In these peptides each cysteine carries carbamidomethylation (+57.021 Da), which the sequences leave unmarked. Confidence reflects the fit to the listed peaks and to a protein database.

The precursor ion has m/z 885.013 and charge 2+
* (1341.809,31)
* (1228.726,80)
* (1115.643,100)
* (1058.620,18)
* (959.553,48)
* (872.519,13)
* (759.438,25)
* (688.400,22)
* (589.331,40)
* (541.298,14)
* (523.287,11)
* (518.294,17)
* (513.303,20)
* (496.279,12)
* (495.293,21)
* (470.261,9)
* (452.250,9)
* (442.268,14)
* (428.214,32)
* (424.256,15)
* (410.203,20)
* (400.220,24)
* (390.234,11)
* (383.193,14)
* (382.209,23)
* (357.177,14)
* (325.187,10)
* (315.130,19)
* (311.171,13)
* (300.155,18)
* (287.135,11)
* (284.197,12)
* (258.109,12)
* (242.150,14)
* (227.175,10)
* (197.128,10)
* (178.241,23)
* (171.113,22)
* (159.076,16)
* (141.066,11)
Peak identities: 1115.643 y12+, 1228.726 y13+, 959.553 y10+, 589.331 y6+, 428.214 b5+, 1341.809 y14+, 759.438 y8+, 400.220 a5+, 688.400 y7+, 171.113 b2+, 513.303 a6+, 410.203 b5-H2O+, 315.130 int. GAN[Deamidated]A, 300.155 int. N[Deamidated]AI, 1058.620 y11+, 518.294 y5+, 357.177 b4+, 242.150 b3+, 541.298 b6+, 872.519 y9+, 284.197 int. ILG, 258.109 int. AN[Deamidated]A, 390.234 y4+, 523.287 b6-H2O+, 227.175 int. IL
First choice: LGAN[Deamidated]AILGVSLAVAQTAAK (confidence 99%)
Modified residues: deamidation on N4
Theoretical neutral mass: 1768.0094 Da
Bond coverage: 14 of 18
Observed mass: 1768.011 Da
Order not shown by the fragments: L1-G2, T16-K19

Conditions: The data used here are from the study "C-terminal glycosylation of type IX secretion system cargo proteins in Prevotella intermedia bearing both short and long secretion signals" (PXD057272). The sample comes from Prevotella intermedia ATCC 25611 = DSM 20706. The sample was digested using trypsin. The spectra were recorded on Orbitrap Fusion Lumos.